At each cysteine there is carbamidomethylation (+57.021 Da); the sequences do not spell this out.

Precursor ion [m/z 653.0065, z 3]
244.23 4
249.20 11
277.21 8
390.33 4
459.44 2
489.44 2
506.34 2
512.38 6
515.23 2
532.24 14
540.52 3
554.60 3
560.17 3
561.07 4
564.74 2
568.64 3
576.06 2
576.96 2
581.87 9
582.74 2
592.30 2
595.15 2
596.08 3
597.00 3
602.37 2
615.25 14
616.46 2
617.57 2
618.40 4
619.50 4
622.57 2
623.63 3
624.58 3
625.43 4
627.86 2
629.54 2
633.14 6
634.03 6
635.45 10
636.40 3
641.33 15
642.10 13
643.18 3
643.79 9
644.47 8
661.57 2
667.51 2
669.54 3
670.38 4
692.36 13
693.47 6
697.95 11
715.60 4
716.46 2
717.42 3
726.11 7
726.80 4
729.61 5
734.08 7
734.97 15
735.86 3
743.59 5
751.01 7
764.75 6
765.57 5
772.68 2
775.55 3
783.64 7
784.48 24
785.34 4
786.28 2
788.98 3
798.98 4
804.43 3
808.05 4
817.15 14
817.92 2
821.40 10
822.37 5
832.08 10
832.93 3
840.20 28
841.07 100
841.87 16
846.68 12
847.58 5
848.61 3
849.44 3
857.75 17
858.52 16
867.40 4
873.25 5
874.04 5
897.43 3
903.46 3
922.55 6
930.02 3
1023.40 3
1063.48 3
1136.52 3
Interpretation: NPIFVHISDIEGEYVPK
Est. probability: 99%
Chemical formula: C91H137N21O27 | Theoretical neutral mass: 1955.9993 Da | Precursor mass error: -0.8 ppm | Explained intensity: 14% | Residues the ladder does not order: P2-I3, F4-E11, Y14-V15, P16-K17
Matched peaks:
m/z 857.75: b(15)²⁺
m/z 615.25: y(16)³⁺
m/z 817.15: y(14)²⁺
m/z 692.36: y(6)
m/z 821.40: y(7) or b(7)
m/z 635.45: y(5)
m/z 693.47: y(6) 13C
m/z 244.23: y(2)
m/z 636.40: y(5) 13C
m/z 506.34: y(4)

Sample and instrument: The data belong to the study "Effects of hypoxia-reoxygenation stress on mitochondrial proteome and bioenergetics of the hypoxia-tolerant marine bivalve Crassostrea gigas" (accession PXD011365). Sampled organism(s): Magallana gigas. The sample: material: gill mitochondria; extract: phosphoprotein-enriched mitochondrial proteins. For digestion, trypsin was used. Fragment masses are of low resolution, good to about 0.5 m/z.